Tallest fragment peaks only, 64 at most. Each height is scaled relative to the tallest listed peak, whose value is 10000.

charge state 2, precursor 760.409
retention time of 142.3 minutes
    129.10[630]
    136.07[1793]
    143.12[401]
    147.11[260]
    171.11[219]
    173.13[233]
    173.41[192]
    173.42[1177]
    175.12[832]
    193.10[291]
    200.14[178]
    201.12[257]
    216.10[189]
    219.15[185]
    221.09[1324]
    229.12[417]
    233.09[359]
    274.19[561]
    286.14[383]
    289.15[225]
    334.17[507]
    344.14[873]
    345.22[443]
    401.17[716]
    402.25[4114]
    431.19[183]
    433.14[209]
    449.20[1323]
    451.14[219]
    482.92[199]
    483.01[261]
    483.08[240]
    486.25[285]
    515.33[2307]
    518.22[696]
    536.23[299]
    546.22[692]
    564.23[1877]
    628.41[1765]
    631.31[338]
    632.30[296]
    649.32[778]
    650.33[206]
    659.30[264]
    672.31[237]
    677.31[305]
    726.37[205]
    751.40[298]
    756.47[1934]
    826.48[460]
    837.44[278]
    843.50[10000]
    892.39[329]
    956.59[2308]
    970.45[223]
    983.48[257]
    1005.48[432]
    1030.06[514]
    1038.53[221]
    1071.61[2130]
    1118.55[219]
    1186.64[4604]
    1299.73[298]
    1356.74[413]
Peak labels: {"y1": 175.12, "y2": 274.19, "y3": 345.22, "y4": 402.25, "y5": 515.33, "y6": 628.41, "y7": 756.47, "y8": 843.50, "y9": 956.59, "y10": 1071.61, "y11": 1186.64, "y12": 1299.73, "y13": 1356.74, "b2": 221.09, "b3": 334.17, "b4": 449.20, "b5": 564.23, "b6": 677.31, "b8": 892.39, "b9": 1005.48, "y8-NH3": 826.48, "b4-H2O": 431.19, "b5-H2O": 546.22, "b6-H2O": 659.30, "a2": 193.10, "a5": 536.23, "a6": 649.32, "parent-H2O++": 751.40, "internal GI-CO": 143.12, "internal GI": 171.11, "internal IS-CO": 173.13, "internal IS": 201.12, "internal SQ": 216.10, "internal ID": 229.12, "internal GID": 286.14, "internal IDD": 344.14, "internal GIDD": 401.17, "imm(Y)": 136.07}
Peptide call: YGIDDISQLIGAVR (prob. 0.99)
Calculated monoisotopic mass: 1518.8042 Da | Matched intensity: 85% | Backbone bonds with an ion: 13 of 13 | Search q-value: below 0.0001 | Protein match: Dihydroorotate dehydrogenase (pyrD, A0ABV1D4P3) | Protein's organism: Enterocloster hominis | Residues whose order the peaks leave open: none

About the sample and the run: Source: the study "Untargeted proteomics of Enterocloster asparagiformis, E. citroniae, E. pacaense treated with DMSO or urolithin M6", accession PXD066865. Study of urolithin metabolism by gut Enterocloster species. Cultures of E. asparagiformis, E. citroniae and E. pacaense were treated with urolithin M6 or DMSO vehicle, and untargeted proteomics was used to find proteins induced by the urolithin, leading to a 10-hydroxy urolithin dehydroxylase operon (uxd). Sample conditions: material: cell lysate; treatment: vehicle (DMSO); time: 4 h. Digestion enzyme: trypsin. Spectrometer: Orbitrap Fusion.